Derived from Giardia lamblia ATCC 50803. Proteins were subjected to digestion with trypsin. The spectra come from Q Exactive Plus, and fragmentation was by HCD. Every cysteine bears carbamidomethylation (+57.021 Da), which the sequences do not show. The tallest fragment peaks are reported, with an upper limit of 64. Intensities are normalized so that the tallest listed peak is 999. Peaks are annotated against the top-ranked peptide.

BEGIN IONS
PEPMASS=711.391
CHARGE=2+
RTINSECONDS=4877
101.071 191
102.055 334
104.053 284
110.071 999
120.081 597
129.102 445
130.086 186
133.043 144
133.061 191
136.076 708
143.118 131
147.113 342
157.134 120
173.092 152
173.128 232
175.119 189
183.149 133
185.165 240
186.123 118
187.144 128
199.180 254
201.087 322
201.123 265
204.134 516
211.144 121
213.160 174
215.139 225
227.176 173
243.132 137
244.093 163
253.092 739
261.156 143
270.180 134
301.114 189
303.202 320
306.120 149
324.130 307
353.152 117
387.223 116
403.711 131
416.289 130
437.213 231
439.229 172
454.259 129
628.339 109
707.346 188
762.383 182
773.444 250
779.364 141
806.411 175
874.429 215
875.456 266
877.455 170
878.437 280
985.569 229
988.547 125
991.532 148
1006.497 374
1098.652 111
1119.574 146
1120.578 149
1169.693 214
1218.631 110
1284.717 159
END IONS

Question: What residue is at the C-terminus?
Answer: Lysine, symbol K.

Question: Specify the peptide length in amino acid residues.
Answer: Its length is 14 residues.

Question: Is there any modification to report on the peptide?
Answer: No reportable modification.

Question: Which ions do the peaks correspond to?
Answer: 147.113 (y1) | 204.134 (y2) | 303.202 (y3) | 416.289 (y4) | 985.569 (y10) | 1098.652 (y11) | 1169.693 (y12) | 1284.717 (y13) | 253.092 (b2) | 324.130 (b3) | 437.213 (b4) | 707.346 (b7) | 806.411 (b8) | 403.711 (b8^2) | 877.455 (b9) | 439.229 (b9^2) | 1006.497 (b10) | 1119.574 (b11) | 129.102 (y1-18) | 130.086 (y1-17) | 186.123 (y2-18) | 306.120 (b3-18) | 173.092 (internal AE-28) | 185.165 (internal IV-28) | 201.087 (internal AE) | 213.160 (internal IV) | 215.139 (internal EI-28) | 243.132 (internal EI) | 270.180 (internal VVA) | 102.055 (immonium E) | 110.071 (immonium H) | 1120.578 (b11 isotope)

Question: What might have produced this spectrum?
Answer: HDALGNVVAEIVGK (0.99)

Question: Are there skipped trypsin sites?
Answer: None were missed.

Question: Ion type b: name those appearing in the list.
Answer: b2, b3, b4, b7, b8, b9, b10 and b11.

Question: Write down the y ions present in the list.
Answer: y1, y2, y3, y4, y10, y11, y12 and y13.

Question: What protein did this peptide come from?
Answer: H/ACA ribonucleoprotein complex subunit 2 (GL50803_0011287, A8BMJ0, Giardia intestinalis), residues 104 to 117.